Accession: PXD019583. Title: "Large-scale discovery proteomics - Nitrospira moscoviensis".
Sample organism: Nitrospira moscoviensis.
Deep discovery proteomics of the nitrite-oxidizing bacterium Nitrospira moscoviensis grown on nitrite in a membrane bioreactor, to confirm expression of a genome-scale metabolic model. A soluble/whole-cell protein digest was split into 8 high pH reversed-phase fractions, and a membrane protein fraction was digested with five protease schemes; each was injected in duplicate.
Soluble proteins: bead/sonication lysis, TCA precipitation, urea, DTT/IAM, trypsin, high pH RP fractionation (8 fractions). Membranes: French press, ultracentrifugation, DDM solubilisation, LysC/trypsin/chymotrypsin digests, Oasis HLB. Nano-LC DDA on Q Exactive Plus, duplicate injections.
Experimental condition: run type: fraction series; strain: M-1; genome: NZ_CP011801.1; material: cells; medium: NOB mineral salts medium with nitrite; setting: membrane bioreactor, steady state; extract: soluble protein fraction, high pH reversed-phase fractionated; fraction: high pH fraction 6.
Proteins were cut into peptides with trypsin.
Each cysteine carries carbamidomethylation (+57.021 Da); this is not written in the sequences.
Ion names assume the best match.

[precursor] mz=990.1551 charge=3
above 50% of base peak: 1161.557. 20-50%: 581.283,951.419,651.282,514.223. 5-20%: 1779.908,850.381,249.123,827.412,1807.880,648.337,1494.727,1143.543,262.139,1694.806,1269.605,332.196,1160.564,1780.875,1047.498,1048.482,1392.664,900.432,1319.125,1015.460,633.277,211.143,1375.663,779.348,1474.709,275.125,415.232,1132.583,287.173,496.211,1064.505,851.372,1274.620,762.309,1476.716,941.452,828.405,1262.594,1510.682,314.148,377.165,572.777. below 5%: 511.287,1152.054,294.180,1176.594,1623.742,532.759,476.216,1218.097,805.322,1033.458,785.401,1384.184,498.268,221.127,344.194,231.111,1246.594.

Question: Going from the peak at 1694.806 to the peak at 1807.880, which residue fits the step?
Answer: The separation is 113.074, consistent with leucine or isoleucine (L/I) at residue mass 113.084.

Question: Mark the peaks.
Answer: 211.143 internal-IP, 221.127 internal-FT-CO, 231.111 internal-FT-H2O, 249.123 internal-FT, 262.139 y2, 275.125 internal-HH, 332.196 b3, 344.194 internal-PFV, 377.165 y3, 415.232 b4-H2O, 476.216 y8^2+, 496.211 y4-H2O, 511.287 internal-PITAQ, 514.223 y4, 532.759 y9^2+, 572.777 y10-NH3^2+, 581.283 y10^2+, 633.277 y5-H2O, 648.337 b6, 651.282 y5, 762.309 y6-NH3, 779.348 y6, 850.381 y7, 951.419 y8, 1064.505 y9, 1143.543 y10-H2O, 1152.054 y20-H2O^2+, 1161.557 y10, 1218.097 y21^2+, 1319.125 y23^2+, 1392.664 y24^2+, 1474.709 b13, 1476.716 y13-H2O, 1494.727 y13, 1694.806 b15, 1779.908 a16, 1807.880 b16

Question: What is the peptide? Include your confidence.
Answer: AIFTTNPFVRPDDYGIPITAQHHDDK 99%

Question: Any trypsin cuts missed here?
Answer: No.

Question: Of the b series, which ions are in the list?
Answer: b3, b6, b13, b15 and b16.

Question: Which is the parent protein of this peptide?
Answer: Putative Nitrite oxidoreductase, alpha subunit (NITMOv2_4538, A0A0K2GJY5), residues 856 to 881.